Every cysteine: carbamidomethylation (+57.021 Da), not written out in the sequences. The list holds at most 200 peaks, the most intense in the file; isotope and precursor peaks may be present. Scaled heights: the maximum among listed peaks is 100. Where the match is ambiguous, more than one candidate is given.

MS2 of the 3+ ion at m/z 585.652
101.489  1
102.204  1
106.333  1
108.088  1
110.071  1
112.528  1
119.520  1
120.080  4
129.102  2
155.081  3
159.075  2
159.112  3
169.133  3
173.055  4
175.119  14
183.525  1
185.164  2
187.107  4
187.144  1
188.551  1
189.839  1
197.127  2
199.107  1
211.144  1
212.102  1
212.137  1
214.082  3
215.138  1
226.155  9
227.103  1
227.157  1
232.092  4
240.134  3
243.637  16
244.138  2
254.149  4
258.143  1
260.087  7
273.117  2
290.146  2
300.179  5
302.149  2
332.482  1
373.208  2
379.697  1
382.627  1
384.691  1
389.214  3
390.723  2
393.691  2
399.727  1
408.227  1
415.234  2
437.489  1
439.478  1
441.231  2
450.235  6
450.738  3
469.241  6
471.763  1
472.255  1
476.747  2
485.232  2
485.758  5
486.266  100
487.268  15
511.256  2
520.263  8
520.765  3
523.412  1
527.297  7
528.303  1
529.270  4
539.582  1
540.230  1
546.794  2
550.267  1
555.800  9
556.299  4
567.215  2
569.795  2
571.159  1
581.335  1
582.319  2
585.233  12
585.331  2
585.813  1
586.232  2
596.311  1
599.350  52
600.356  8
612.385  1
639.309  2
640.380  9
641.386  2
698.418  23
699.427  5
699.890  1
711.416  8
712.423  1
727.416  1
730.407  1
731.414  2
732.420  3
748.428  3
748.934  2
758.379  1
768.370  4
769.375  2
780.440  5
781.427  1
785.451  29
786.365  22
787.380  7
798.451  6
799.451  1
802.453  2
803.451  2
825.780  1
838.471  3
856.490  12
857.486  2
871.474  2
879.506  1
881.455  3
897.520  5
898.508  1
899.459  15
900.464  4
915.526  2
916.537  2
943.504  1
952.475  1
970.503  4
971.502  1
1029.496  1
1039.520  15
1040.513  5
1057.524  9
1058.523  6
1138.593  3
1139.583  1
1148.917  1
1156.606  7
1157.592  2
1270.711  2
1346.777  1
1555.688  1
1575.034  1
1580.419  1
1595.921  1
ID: DGSPKPGFLASVIPVDR, very strong
Modifications: none | Monoisotopic mass: 1753.9363 Da | Explained intensity: 74% | Cleavages seen: 13 of 16
What each peak is:
120.080  immonium F
155.081  int PG
159.075  int AS
159.112  int SV-CO
169.133  int PV-CO
173.055  b2
175.119  y1
187.107  int SV
197.127  int PV
211.144  int IP
226.155  int PK
227.157  int PK iso1
232.092  a3
240.134  int ASV-H2O
243.637  y4²⁺
244.138  y4²⁺ iso1
258.143  int ASV
260.087  b3
273.117  y2-NH3
290.146  y2
300.179  y5²⁺
302.149  int PGF
384.691  b8-H2O²⁺
389.214  y3
393.691  b8²⁺
415.234  int PGFL
441.231  b9-H2O²⁺
450.235  b9²⁺
450.738  b9²⁺ iso1
469.241  y4-NH3
476.747  b10-H2O²⁺
485.232  b5
485.758  b10²⁺
486.266  y4
487.268  y4 iso1
520.263  b11-H2O²⁺
520.765  b11-H2O²⁺ iso1
527.297  int PKPGF
528.303  y15³⁺
529.270  b11²⁺
569.795  b12-H2O²⁺
581.335  y5-H2O
582.319  y5-NH3
599.350  y5
600.356  y5 iso1
639.309  b7
640.380  int PKPGFL
641.386  int PKPGFL iso1
698.418  y6
699.427  y6 iso1
748.428  y14²⁺
748.934  y14²⁺ iso1
768.370  b8-H2O
769.375  b8-H2O iso1
785.451  y7
838.471  y8-H2O
856.490  y8
857.486  y8 iso1
881.455  b9-H2O
899.459  b9
900.464  b9 iso1
952.475  b10-H2O
970.503  b10
971.502  b10 iso1
1039.520  b11-H2O
1057.524  b11
1058.523  b11 iso1
1138.593  b12-H2O
1156.606  b12
1270.711  y12

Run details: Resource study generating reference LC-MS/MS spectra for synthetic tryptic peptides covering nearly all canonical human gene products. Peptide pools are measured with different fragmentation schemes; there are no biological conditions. Sample details: run type: standard. The technique used to fragment the peptides was HCD. Origin: chemical peptide synthesis.